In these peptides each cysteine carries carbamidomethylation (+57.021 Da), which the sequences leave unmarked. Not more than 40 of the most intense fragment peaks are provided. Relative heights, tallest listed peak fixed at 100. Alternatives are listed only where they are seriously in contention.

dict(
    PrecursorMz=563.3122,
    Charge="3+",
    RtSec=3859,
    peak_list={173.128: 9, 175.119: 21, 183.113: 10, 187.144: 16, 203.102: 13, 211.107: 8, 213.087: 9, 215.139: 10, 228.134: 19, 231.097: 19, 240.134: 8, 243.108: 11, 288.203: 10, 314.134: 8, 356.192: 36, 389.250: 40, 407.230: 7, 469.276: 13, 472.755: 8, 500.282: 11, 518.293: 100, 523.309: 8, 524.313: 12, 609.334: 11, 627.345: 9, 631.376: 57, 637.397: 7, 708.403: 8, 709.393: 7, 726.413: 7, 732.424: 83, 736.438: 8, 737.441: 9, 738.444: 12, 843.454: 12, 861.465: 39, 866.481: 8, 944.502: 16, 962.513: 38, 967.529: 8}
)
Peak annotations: 175.12 y_1 +R, 288.20 y_2 +I, 389.25 y_3 +T, 518.29 y_4 +E, 631.38 y_5 +L, 732.42 y_6 +T, 861.47 y_7 +E, 962.51 y_8 +T, 228.13 b_2 +LN, 356.19 b_3 +Q, 469.28 b_4 +I, 627.35 b_6 +GT, 726.41 b_7 +V, 500.28 y_4-H2O, 843.45 y_7-H2O, 944.50 y_8-H2O, 472.76 y_8-H2O++, 211.11 b_2-NH3, 609.33 b_6-H2O, 708.40 b_7-H2O, 709.39 b_7-NH3, 187.14 int(TL-CO), 203.10 int(TE-CO), 213.09 int(TE-H2O), 215.14 int(TL), 231.10 int(TE), 243.11 int(NQ)
Match: LNQIGTVTETLETIR
Certainty: confident
Other candidates: none in contention
Modifications: none
Molecular formula: C72H126N20O26
Share of listed intensity explained: 85%
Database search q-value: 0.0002
Measured neutral mass: 1686.915 Da
Stretches of unproven order: L1-N2, G5-T6

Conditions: The proteins were cleaved with trypsin. Instrument and fragmentation method: Orbitrap Fusion, HCD.